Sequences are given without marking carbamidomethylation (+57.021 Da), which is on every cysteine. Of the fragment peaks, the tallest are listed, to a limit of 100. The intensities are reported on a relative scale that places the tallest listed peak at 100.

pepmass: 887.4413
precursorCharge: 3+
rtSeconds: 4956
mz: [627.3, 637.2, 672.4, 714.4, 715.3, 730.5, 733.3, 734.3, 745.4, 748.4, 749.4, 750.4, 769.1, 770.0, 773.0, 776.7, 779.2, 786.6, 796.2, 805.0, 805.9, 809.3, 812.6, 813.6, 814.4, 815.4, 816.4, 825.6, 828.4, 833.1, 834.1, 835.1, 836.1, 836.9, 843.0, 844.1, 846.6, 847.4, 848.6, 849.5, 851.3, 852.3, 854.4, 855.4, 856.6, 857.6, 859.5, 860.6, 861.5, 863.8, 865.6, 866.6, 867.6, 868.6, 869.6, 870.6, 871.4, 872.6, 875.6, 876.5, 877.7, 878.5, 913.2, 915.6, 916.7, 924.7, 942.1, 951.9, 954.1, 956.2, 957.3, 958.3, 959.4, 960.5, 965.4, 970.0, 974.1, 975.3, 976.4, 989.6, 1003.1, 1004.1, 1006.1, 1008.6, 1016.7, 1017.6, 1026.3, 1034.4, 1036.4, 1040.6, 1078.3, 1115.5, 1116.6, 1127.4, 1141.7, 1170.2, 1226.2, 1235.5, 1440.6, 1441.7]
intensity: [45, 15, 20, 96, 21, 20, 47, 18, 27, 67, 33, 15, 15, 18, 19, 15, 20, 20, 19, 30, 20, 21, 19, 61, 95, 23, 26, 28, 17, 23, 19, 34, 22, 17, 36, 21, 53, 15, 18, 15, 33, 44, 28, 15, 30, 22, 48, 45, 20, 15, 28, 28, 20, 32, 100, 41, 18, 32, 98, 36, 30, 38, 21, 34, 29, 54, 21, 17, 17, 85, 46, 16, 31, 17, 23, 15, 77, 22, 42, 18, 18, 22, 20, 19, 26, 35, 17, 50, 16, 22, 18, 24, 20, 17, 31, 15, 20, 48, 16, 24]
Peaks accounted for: y5 (627.3), y6 (714.4), y7 (813.6), y8 (976.4), b11 (1034.4), b14 (1440.6), b16++ (843.0), b17++ (924.7), b18++ (974.1), b19++ (1017.6), b17-H2O++ (915.6), y6 M+1 (715.3)
Ranked matches: {"IFGGSFGGPTLYENPFYVSPNQIR": "90%"}
Mods: none; Molecular formula: C125H178N30O35; Precursor error: -1.9 ppm; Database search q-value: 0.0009; Precursor neutral mass: 2659.302 Da; Residues the ladder does not order: I1-L11, Y12-N14, P15-F16, P20-R24

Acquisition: Cleavage enzyme: trypsin. Fragmented using CID. Fragments were measured at unit resolution, so match them within 0.5 m/z.